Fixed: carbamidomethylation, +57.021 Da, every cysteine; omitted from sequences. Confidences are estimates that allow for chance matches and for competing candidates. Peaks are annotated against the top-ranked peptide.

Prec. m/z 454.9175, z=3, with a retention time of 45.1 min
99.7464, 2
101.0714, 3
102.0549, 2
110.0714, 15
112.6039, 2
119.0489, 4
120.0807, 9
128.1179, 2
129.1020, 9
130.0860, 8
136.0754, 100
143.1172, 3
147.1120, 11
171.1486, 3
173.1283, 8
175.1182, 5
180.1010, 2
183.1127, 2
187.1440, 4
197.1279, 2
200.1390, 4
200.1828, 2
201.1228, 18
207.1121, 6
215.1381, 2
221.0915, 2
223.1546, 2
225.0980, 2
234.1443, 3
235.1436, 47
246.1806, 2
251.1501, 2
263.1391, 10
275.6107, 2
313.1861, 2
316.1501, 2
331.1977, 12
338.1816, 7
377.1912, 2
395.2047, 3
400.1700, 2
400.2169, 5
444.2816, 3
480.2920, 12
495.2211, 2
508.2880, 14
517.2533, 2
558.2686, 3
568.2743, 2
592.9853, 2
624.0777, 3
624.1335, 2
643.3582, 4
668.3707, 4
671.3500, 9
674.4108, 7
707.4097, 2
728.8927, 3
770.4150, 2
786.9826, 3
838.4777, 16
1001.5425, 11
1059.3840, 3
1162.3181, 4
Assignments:
147.1120	y1
234.1443	y2
331.1977	y3
444.2816	y4
668.3707	y6
838.4777	y8
1001.5425	y9
263.1391	b2
129.1020	y1-18
130.0860	y1-17
313.1861	y3-18
235.1436	a2
173.1283	internal LS-28
183.1127	internal LS-18
201.1228	internal LS
221.0915	internal YG
223.1546	internal HL-28
225.0980	internal SH
251.1501	internal HL
338.1816	internal LSH
395.2047	internal GLSH
110.0714	imm H
136.0754	imm Y
Candidate: YVVYGLSHLPSK, 99%
Mods: none
Formula: C65H99N15O17
Calculated monoisotopic mass: 1361.7343 Da
Precursor error: -2.7 ppm
Explained intensity: 66%
Cleavages seen: 8 of 11
Source protein: Ig-like domain-containing protein (A0A3Q0KRS0)
Neutral mass: 1361.731 Da

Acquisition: Organism(s): Schistosoma mansoni. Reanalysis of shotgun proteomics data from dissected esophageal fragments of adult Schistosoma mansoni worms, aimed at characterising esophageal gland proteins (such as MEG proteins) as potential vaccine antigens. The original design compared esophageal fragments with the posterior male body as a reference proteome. The digestion used trypsin. Spectrometer: Q Exactive HF.